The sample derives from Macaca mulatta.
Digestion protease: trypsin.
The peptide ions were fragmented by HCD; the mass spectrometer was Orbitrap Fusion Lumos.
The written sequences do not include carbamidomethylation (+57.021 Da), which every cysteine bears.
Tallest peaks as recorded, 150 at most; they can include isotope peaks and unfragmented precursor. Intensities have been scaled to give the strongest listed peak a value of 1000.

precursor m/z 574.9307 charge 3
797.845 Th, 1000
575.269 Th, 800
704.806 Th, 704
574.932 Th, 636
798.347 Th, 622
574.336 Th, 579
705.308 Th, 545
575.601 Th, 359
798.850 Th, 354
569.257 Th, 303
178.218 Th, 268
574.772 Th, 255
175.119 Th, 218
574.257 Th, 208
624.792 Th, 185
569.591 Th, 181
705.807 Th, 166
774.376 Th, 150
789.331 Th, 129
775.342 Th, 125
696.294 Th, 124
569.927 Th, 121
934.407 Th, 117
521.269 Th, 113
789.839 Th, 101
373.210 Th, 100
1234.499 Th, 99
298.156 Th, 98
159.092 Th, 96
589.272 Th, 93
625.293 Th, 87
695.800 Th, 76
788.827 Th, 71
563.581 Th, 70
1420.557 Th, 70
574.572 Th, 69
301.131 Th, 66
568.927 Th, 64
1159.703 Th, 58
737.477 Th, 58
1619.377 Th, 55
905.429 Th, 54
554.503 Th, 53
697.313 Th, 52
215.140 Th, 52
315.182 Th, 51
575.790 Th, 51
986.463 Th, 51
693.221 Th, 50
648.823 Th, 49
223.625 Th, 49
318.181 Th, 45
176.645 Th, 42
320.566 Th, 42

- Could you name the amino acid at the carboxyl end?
  R (arginine).

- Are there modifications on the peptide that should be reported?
  No reportable modification.

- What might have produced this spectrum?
  KWCATTHNYDRDR
Reliability: very strong, 99%

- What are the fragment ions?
  175.119 -> y1; 223.625 -> y3^2; 589.272 -> y9^2; 624.792 -> y10^2; 704.806 -> y11^2; 797.845 -> y12^2; 315.182 -> b2; 695.800 -> y11-18^2; 696.294 -> y11-17^2; 789.331 -> y12-17^2; 298.156 -> b2-17; 568.927 -> precursor-18^3; 569.257 -> precursor-17^3; 574.932 -> precursor^3; 159.092 -> imm W; 569.591 -> precursor-17^3 13C; 569.927 -> precursor-17^3 13C2; 575.269 -> precursor^3 13C; 575.601 -> precursor^3 13C2; 625.293 -> y10^2 13C; 705.308 -> y11^2 13C; 705.807 -> y11^2 13C2; 789.839 -> y12-17^2 13C; 798.347 -> y12^2 13C; 798.850 -> y12^2 13C2